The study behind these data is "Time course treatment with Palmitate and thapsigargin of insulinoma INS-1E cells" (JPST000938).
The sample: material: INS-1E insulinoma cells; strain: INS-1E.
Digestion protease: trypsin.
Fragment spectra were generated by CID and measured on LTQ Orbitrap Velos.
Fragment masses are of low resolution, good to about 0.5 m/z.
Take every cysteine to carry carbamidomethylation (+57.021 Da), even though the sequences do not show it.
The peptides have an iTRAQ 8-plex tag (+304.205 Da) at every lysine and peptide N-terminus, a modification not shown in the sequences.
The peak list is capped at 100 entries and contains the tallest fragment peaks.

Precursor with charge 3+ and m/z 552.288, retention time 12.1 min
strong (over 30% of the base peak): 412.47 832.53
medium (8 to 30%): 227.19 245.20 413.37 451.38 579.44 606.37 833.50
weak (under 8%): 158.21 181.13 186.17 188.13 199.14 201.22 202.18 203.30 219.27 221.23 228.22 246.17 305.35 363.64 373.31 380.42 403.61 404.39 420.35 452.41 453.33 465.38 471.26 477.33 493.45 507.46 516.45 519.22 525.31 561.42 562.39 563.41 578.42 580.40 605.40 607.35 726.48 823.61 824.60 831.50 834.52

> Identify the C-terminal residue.
Lysine (K).

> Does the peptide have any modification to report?
Yes. Mods: oxidation on M7.

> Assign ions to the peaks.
[(451.38, "y1"), (579.44, "y2"), (823.61, "y4"), (412.47, "y4++"), (420.35, "b1"), (606.37, "b3"), (832.53, "b5"), (561.42, "y2-H2O"), (562.39, "y2-NH3"), (516.45, "y6-H2O++"), (452.41, "y1 isotope"), (563.41, "y2-NH3 isotope"), (580.40, "y2 isotope"), (607.35, "b3 isotope"), (824.60, "y4 isotope"), (833.50, "b5 isotope")]

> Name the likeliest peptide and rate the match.
  DGEPEPM(ox)QK | near certain